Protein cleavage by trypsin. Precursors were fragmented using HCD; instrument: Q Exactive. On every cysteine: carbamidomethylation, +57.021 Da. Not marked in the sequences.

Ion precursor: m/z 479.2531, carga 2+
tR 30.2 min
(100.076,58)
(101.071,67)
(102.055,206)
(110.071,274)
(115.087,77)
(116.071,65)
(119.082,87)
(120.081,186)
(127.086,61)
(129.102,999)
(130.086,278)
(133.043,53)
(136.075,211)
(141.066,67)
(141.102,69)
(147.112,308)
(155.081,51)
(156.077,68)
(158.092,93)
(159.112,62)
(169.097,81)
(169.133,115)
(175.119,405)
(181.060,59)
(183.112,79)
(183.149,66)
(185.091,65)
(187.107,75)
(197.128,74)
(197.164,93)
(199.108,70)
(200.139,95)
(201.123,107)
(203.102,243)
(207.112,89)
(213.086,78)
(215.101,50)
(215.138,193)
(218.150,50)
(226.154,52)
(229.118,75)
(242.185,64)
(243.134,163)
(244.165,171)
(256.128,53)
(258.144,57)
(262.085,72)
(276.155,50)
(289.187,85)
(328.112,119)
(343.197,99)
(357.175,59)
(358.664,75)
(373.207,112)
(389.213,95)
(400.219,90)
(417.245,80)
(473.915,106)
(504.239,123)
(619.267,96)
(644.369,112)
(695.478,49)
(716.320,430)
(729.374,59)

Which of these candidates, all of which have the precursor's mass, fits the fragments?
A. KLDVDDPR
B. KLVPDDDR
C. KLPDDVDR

(C)
Matched fragment ions of the b and y series: 4 for A, 4 for B and 7 for C.

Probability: 99%
Assigned peaks:
ion	m/z
y1 +R	175.119
y3 +VD	389.213
y4 +D	504.239
y5 +D	619.267
y6 +P	716.320
y6 2+	358.664
b2 +KL	242.185
y1-NH3	158.092